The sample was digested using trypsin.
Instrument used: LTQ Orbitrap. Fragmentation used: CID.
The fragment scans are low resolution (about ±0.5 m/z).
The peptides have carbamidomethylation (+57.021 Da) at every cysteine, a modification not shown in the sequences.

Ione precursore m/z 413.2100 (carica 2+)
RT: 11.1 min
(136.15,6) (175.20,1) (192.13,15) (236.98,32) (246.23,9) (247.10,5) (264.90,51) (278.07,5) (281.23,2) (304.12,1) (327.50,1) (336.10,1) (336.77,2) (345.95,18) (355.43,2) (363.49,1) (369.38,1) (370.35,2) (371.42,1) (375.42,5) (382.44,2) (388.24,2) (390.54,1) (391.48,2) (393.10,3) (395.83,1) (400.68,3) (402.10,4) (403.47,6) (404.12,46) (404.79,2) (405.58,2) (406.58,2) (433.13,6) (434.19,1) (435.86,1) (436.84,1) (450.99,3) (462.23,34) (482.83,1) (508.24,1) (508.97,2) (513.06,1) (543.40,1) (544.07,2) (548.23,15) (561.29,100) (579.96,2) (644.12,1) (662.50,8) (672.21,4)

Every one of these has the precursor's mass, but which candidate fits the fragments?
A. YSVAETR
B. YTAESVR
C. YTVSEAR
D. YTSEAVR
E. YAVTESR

C, YTVSEAR.

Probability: 99%
Identified fragments:
y2 +AR 246.23
y3 +E 375.42
y4 +S 462.23
y5 +V 561.29
y6 +T 662.50
b2 +YT 264.90
b3-H2O 345.95
b4-H2O 433.13
a2 236.98
p-H2O²⁺ 404.12
b4-H2O+i 434.19